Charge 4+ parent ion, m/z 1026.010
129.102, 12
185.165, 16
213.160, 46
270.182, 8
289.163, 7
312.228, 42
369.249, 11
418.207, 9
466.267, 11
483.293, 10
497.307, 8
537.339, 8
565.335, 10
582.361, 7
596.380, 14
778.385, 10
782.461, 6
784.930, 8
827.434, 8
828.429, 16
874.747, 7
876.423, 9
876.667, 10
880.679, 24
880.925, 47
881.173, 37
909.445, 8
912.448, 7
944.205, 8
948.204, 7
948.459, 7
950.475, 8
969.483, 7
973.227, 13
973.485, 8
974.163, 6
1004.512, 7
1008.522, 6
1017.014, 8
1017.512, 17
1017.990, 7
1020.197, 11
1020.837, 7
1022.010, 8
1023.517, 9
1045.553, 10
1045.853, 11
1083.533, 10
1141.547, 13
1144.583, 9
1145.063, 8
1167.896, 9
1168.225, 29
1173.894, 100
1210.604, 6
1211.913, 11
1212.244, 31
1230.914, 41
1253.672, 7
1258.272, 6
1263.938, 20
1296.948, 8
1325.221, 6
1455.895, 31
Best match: VLVVGNPC(pam)NTNALIAMHNASGVPSDRFFAMTRLDENR, probability 30% / something else, probability 70%
Observed mass: 4100.011 Da
Peak labels: 185.17 a2; 213.16 b2; 289.16 y2; 312.23 b3; 369.25 internal LVVG; 418.21 y3; 565.34 b6-NH3; 582.36 b6; 778.39 y12++; 874.75 y23+++; 912.45 y24+++; 948.20 y34++++; 948.46 y34++++ iso1; 950.48 b27+++; 1083.53 y29+++; 1141.55 y30+++; 1173.89 y31+++; 1211.91 y32+++; 1212.24 y32+++ iso1; 1230.91 y33+++; 1263.94 y34+++; 1296.95 y35+++

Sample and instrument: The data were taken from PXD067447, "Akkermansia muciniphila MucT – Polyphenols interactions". Source species: Akkermansia muciniphila ATCC BAA-835. Conditions of this sample: strain: MucT (ATCC BAA-835); material: cells; medium: basal medium; treatment: vehicle control; time: 21 h. Digestion protease: trypsin. Tandem mass spectra were obtained on Orbitrap Exploris 480 by means of HCD fragmentation.